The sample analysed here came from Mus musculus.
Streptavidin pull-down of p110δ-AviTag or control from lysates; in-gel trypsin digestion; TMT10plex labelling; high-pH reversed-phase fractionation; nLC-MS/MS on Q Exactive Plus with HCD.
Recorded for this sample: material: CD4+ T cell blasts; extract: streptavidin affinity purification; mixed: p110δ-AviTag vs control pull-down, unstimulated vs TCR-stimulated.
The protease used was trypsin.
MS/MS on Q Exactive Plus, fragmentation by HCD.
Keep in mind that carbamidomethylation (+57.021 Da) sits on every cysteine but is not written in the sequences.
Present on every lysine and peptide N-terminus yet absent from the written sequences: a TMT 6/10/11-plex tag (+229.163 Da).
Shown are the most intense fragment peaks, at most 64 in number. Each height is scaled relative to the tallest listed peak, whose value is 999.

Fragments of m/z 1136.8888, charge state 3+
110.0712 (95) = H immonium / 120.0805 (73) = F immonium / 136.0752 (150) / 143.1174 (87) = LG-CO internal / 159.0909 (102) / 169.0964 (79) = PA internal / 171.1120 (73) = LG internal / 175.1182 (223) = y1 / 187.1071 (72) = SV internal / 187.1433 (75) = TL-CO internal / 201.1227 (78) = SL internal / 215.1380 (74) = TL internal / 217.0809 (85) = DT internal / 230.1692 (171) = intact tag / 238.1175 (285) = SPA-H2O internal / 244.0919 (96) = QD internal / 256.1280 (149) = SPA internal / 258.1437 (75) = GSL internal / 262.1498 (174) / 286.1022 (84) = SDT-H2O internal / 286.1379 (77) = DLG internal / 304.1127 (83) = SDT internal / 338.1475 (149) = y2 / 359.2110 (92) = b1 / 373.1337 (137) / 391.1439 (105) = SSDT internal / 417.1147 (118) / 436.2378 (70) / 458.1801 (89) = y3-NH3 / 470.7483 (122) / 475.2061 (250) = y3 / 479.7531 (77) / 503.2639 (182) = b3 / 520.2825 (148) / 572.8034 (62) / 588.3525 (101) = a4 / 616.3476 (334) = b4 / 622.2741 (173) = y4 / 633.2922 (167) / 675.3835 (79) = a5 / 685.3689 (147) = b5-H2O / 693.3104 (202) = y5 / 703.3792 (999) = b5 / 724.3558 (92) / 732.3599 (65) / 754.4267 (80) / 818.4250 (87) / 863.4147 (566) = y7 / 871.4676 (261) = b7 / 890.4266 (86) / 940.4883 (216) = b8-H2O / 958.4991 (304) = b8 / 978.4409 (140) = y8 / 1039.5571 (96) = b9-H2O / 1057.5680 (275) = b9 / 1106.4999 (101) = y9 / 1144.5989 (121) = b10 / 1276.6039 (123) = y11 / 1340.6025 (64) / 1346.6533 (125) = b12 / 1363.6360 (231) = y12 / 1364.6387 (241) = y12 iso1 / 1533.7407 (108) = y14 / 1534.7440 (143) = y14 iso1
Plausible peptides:
1) EGSLSPASVSSDTLSDLGISGLQDGLAFHM[Dioxidation]R (confidence 90%)
Modified residues: dioxidation on M30 | Molecular formula: C141[13C]4H235N38[15N]O53S | Precursor mass error: -8.0 ppm | Share of listed intensity explained: 82% | Bond coverage: 20 of 30 | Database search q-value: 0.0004 | From protein: Acetyl-CoA carboxylase 1 (Acaca, Q5SWU9) | Residues: 45-75 | Organism: Mus musculus | Residues the ladder does not order: G2-S3, P6-A7, S11-D12, T13-L17, G18-I19, G21-L22, G25-L26